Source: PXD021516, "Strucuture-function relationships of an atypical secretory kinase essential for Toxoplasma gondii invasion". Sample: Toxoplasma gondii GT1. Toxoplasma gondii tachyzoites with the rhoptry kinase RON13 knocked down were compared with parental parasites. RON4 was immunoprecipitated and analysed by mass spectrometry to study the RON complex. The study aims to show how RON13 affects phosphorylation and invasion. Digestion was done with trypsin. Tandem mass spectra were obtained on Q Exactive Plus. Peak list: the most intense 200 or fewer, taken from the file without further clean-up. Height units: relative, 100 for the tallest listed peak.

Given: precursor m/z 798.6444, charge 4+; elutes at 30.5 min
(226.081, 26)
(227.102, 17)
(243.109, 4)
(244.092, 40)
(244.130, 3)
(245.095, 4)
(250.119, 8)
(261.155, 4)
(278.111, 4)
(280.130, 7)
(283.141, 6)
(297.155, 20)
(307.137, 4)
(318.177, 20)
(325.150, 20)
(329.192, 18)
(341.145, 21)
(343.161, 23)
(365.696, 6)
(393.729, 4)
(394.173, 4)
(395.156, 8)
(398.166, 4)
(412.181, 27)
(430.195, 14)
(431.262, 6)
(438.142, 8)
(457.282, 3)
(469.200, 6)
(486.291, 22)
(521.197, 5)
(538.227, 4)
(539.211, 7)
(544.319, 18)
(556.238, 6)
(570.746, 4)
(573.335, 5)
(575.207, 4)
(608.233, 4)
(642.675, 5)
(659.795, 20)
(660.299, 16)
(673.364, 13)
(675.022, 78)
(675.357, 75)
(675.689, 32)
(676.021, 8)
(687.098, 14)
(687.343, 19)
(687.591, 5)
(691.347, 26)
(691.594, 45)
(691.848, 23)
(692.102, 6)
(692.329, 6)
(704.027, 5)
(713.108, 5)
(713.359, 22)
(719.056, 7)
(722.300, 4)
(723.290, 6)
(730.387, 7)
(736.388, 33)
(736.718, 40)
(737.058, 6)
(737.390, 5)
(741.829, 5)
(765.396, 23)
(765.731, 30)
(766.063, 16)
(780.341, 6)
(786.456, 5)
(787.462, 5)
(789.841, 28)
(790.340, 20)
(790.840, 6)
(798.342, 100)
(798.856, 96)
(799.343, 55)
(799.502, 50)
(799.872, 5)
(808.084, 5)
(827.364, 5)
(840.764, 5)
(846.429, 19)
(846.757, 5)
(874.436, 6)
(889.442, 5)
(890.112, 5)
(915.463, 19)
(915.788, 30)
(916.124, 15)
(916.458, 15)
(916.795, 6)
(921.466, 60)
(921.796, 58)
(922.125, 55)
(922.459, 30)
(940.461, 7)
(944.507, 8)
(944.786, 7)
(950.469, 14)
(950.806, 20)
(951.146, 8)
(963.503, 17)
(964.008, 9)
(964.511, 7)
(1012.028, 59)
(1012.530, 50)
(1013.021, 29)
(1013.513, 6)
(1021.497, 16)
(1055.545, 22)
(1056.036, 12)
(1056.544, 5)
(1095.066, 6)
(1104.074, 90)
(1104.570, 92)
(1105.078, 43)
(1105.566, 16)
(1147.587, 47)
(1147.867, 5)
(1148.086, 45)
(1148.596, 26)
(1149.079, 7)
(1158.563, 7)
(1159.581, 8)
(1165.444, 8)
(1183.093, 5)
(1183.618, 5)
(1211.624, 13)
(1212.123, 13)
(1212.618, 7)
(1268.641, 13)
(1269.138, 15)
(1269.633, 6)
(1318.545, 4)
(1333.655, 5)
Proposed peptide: ENVSPENGASPSPPSSRPLESQSALESKPGR
Match confidence: secure, 99%
Competing matches: -
Modifications: none
Chemical formula: C132H215N41O51
Precursor error: -0.2 ppm
Measured neutral mass: 3190.548 Da
Interpreted peaks: 329.19 y3 | 457.28 y4 | 544.32 y5 | 673.36 y6 | 786.46 y7 | 393.73 y7++ | 944.51 y9 | 963.50 y18++ | 642.68 y18+++ | 1012.03 y19++ | 675.02 y19+++ | 1055.55 y20++ | 704.03 y20+++ | 1104.07 y21++ | 736.39 y21+++ | 1147.59 y22++ | 765.40 y22+++ | 1183.09 y23++ | 1211.62 y24++ | 808.08 y24+++ | 1268.64 y25++ | 921.47 y27+++ | 950.47 y28+++ | 713.11 y28++++ | 1021.50 y30+++ | 244.09 b2 | 343.16 b3 | 430.20 b4 | 827.36 b8 | 1095.07 y21-H2O++ | 226.08 b2-H2O | 325.15 b3-H2O | 412.18 b4-H2O | 227.10 int. PE | 243.11 int. NGA | 341.15 int. PEN | 398.17 int. PENG | 469.20 int. PENGA | 556.24 int. PENGAS | 245.10 b2 isotope | 675.36 y19+++ isotope | 675.69 y19+++ 2nd isotope | 676.02 y19+++ 3rd isotope | 736.72 y21+++ isotope | 737.06 y21+++ 2nd isotope | 737.39 y21+++ 3rd isotope | 765.73 y22+++ isotope | 766.06 y22+++ 2nd isotope | 787.46 y7 isotope | 921.80 y27+++ isotope | 922.13 y27+++ 2nd isotope | 922.46 y27+++ 3rd isotope | 950.81 y28+++ isotope | 951.15 y28+++ 2nd isotope | 964.01 y18++ isotope | 964.51 y18++ 2nd isotope | 1012.53 y19++ isotope | 1104.57 y21++ isotope | 1105.08 y21++ 2nd isotope | 1148.09 y22++ isotope | 1148.60 y22++ 2nd isotope | 1212.12 y24++ isotope | 1212.62 y24++ 2nd isotope | 1269.14 y25++ isotope | 1269.63 y25++ 2nd isotope